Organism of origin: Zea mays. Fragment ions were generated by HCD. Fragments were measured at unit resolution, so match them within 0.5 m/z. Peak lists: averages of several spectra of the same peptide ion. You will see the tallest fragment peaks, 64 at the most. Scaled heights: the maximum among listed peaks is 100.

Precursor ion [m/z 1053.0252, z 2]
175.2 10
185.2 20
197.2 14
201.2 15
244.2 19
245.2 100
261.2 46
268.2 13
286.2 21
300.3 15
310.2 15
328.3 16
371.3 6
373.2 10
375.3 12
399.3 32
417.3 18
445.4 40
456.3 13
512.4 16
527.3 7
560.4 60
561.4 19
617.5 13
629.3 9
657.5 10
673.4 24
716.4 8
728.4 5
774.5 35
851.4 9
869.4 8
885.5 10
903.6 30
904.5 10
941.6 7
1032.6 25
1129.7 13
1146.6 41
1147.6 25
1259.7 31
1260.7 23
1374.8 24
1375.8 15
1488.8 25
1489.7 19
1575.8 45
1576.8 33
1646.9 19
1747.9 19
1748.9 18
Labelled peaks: 261.2 [y2 +NK], 445.4 [y4 +AL], 560.4 [y5 +D], 673.4 [y6 +I], 774.5 [y7 +T], 903.6 [y8 +E], 1032.6 [y9 +E], 1146.6 [y10 +N], 1259.7 [y11 +L], 1374.8 [y12 +D], 1488.8 [y13 +N], 1575.8 [y14 +S], 1646.9 [y15 +A], 1747.9 [y16 +T], 245.2 [b2 +ML], 617.5 [b6], 244.2 [y2-NH3], 885.5 [y8-H2O], 1129.7 [y10-NH3], 512.4 [b5-H2O], 941.6 [b9-H2O], 561.4 [y5 isotope], 904.5 [y8 isotope], 1147.6 [y10 isotope], 1260.7 [y11 isotope], 1375.8 [y12 isotope], 1489.7 [y13 isotope], 1576.8 [y14 isotope], 1748.9 [y16 isotope]
Putative peptide: MLITASNDLNEETIDALNK 0.99
Modified residues: none
Cleavages seen: 15 of 18
Residues the ladder does not order: M1-L2, A16-L17, N18-K19